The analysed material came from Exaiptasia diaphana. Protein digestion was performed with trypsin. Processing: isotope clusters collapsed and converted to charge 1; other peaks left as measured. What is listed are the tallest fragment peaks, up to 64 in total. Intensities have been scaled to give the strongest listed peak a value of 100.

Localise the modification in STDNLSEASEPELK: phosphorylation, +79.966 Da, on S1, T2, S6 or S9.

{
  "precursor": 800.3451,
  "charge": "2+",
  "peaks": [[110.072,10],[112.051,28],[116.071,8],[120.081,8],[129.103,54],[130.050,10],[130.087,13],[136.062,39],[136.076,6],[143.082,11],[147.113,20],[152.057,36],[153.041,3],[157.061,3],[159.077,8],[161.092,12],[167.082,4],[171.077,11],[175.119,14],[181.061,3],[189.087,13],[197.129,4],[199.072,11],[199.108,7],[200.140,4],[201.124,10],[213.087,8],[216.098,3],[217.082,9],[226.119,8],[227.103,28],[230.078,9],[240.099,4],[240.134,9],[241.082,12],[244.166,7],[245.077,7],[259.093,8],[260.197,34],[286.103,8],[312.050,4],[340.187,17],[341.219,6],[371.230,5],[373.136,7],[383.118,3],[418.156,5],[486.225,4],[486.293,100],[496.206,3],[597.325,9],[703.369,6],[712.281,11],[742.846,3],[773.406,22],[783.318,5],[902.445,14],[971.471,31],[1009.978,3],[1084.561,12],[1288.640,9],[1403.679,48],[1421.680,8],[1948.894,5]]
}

S6 accounts for y7 at 773.406 and y8 at 902.445, which S9 cannot do. The ion evidence from b2 at 189.087 and b4 at 418.156 matches a modified S6 and not a modification on T2. Checked against b2 at 189.087 and b4 at 418.156: S6 fits, no fit for S1. Assigned site S6: STDNLS[+79.9663]EASEPELK.

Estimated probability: 0.99
What each peak is: y4 at 486.293 | y1-H2O at 129.103 | y2 at 260.197 | y9-H3PO4 at 971.471 | y7 at 773.406 | y1 at 147.113 | int. PEL at 340.187 | y8 at 902.445 | b2 at 189.087 | y1-NH3 at 130.087 | a2 at 161.092 | y10-H3PO4 at 1084.561 | b2-H2O at 171.077 | y5-H2O at 597.325 | b3-H2O at 286.103 | b4 at 418.156 | y3-H2O at 371.230